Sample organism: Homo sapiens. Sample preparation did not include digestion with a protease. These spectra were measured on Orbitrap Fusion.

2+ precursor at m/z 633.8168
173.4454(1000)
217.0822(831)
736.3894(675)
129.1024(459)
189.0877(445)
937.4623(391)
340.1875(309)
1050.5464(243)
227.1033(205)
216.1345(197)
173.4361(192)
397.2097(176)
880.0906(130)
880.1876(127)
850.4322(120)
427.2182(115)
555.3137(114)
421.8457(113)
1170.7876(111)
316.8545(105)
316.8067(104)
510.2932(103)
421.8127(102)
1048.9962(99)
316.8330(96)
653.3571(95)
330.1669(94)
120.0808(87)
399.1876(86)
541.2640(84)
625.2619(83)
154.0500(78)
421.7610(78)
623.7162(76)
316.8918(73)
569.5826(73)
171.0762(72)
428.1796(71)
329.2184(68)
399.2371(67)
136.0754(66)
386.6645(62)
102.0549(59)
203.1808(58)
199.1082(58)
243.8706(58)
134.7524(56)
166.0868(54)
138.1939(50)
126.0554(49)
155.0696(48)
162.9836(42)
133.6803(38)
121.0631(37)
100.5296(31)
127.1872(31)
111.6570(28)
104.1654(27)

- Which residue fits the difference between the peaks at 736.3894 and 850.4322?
  A difference of 114.0428 is observed; it matches asparagine (N), residue mass 114.0429.

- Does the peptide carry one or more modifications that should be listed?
  No.

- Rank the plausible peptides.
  {"SELSNPEISKY": "very high"}

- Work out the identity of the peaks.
  217.0822: b2, 736.3894: y6, 189.0877: a2, 937.4623: y8, 340.1875: internal-PEI, 1050.5464: y9, 397.2097: y3, 850.4322: y7, 427.2182: internal-PEIS, 555.3137: internal-PEISK, 510.2932: y4, 330.1669: b3, 399.1876: b4-H2O, 428.1796: internal-SNPE, 329.2184: internal-ISK, 136.0754: Imm-Y, 102.0549: Imm-E

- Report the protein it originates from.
  DmX-like protein 1 (DMXL1, Q9Y485), residues 784 to 794.